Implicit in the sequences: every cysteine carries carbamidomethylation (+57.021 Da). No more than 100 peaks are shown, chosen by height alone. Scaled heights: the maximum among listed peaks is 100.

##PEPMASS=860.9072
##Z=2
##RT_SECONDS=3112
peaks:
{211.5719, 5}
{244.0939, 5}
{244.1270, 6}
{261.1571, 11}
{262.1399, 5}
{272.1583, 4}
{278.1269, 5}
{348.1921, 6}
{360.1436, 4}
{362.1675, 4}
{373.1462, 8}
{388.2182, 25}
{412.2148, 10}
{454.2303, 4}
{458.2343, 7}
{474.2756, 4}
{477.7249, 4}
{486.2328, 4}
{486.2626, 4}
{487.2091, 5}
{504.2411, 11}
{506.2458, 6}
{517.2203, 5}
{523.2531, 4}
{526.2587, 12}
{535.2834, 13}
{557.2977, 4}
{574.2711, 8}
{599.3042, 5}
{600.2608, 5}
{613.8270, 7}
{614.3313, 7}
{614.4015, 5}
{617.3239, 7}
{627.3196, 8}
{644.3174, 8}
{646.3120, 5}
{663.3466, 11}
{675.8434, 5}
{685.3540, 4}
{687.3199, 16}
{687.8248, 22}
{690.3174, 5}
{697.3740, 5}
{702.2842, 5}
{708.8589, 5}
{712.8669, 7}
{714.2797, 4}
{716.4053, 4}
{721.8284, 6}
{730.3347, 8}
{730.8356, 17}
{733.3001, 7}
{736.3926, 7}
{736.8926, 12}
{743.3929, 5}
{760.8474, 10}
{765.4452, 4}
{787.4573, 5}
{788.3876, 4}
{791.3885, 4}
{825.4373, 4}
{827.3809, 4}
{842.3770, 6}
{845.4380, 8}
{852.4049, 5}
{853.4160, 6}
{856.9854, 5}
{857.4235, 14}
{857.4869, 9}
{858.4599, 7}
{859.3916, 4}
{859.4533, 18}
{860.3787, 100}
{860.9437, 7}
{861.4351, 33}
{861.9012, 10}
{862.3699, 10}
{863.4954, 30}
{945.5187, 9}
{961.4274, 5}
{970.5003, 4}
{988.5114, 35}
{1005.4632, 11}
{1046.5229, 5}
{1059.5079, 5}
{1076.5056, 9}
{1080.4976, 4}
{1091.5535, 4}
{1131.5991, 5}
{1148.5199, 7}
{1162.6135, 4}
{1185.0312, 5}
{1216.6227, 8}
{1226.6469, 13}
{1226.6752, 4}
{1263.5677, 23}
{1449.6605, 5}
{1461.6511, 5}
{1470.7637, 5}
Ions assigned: 388.22 y4, 535.28 y5 +F, 663.35 y6 +Q, 988.51 y9 +PEV, 1148.52 y10 +C, 1263.57 y11 +D, 1449.66 y12 +W, 760.85 y13++ +A, 272.16 b3 +SLA, 458.23 b4 +W, 733.30 b6 +DC, 646.31 y6-NH3, 970.50 y9-H2O, 852.40 p-NH3++, 454.23 internal-PEVQ, 486.23 internal-LAWD
Peptide matches:
1. SLAWDCPEVQFPSGK (highly likely, 90%)
Theoretical neutral mass: 1719.7927 Da
Cleavages seen: 8 of 14
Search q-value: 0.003
Observed mass: 1719.800 Da
Cleavage: one end was not made by the enzyme

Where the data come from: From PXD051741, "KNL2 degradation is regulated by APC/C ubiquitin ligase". The sample originates from Arabidopsis thaliana. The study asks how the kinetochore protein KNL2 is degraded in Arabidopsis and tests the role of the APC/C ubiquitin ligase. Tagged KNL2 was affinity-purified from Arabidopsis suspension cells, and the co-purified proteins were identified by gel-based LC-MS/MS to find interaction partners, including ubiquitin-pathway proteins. Recorded for this sample: extract: IgG bead affinity purification, in-gel tryptic digest. Enzyme: trypsin. MS/MS acquired on maXis.